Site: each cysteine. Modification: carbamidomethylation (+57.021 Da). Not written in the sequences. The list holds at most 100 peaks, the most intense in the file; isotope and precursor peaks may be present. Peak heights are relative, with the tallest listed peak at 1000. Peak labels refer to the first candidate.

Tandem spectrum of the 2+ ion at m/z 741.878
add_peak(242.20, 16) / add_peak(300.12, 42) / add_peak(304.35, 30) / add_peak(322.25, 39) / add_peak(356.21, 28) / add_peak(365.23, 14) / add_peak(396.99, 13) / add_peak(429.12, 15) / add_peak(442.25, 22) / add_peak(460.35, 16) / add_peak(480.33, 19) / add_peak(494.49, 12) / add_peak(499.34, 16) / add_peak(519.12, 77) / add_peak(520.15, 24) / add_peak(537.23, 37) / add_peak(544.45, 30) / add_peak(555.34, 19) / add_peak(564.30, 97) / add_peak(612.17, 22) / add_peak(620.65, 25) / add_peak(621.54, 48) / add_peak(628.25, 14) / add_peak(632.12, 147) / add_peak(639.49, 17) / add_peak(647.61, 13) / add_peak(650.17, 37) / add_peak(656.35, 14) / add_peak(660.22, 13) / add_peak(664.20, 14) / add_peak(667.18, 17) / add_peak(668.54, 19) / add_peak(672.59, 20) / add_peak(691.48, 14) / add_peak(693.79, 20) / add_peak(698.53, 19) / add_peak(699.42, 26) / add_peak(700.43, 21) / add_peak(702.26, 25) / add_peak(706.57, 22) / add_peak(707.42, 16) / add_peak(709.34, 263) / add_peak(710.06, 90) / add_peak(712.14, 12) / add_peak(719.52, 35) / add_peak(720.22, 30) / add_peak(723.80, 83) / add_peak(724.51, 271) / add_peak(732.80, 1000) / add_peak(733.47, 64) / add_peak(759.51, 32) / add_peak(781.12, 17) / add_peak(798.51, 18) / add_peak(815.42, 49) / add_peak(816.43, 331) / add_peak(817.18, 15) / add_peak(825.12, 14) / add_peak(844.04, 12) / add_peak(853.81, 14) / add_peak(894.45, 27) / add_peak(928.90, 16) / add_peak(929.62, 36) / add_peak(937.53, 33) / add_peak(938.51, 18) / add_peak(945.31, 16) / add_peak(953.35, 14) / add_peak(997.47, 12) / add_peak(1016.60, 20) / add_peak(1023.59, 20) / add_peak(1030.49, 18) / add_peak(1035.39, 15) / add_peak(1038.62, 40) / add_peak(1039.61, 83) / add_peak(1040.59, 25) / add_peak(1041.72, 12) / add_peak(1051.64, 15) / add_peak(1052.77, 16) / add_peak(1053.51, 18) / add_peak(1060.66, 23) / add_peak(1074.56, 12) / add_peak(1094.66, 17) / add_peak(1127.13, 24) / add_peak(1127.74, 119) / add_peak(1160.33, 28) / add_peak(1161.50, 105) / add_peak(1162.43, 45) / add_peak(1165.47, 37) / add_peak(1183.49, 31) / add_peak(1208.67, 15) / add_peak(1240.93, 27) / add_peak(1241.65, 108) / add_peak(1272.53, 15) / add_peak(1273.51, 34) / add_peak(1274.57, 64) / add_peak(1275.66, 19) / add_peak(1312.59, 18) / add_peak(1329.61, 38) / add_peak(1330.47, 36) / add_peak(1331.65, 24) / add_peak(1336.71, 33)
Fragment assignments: y(2) 300.12 | b(3) 356.21 | b(5)-NH3 537.23 | y(4) 544.45 | y(10)++ 564.30 | y(11)++ 621.54 | b(7)-H2O 706.57 | b(7) 724.51 | precursor-H2O++ 732.80 | y(6) 759.51 | y(7) 816.43 | y(8) 929.62 | y(10) 1127.74 | b(11)-H2O 1165.47 | b(11) 1183.49 | y(11) 1241.65 | y(12)-H2O 1336.71
Top hit: QINPTLGSQEDFK[Label:13C(6)]
Confidence: high
Mods: a heavy SILAC label on K13 | Bonds covered: 7 of 12 | Organism: Mus musculus | Precursor neutral mass: 1481.741 Da | Order not fixed by the main ion series: Q1-I2, P4-T5, S8-Q9, E10-D11, F12-K13

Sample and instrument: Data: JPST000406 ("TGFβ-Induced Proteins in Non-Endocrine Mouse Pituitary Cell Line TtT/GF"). The origin of the sample is Mus musculus. Recorded for this sample: strain: TtT/GF; material: cultured cells; silac mix: vehicle (light) and TGFβ (heavy); fraction: fraction 4. The peptides result from digestion with trypsin. Source instrument: LTQ Orbitrap. Fragment tolerance: 0.5 m/z.